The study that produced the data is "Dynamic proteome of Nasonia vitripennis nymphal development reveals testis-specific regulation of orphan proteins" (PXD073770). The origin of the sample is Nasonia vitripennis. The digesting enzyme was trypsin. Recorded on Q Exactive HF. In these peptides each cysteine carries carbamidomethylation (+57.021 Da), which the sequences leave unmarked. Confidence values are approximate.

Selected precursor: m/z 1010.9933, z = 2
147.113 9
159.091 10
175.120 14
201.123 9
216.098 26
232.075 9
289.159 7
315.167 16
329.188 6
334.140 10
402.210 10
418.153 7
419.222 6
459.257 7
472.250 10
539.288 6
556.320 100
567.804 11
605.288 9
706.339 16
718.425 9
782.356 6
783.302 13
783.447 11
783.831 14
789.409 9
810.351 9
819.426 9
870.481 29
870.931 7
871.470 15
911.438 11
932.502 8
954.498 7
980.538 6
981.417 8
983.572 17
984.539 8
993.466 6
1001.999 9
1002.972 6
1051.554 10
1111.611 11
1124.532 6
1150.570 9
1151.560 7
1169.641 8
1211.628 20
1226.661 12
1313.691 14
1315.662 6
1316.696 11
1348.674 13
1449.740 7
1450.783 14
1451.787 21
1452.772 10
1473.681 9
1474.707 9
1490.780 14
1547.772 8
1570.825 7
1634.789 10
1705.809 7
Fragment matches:
159.09	immonium W
175.12	y1
216.10	b2
289.16	y2
315.17	b3
539.29	y5-NH3
556.32	y5
783.45	y8
870.48	y9
983.57	y10
1002.00	precursor-NH3++
1169.64	y11
1226.66	y12
1313.69	y13
1547.77	y15
1634.79	y16
1705.81	y17
Sequence: SQVASSM[+15.9949]SGWLSGGIPGLNR with an M+1 precursor (90%)
Chemical formula: C85H138N26O29S
Theoretical neutral mass: 2018.9844 Da
Share of listed intensity explained: 40%
Order taken from the database: S1-Q2, S6-M7, G13-I15, P16-L18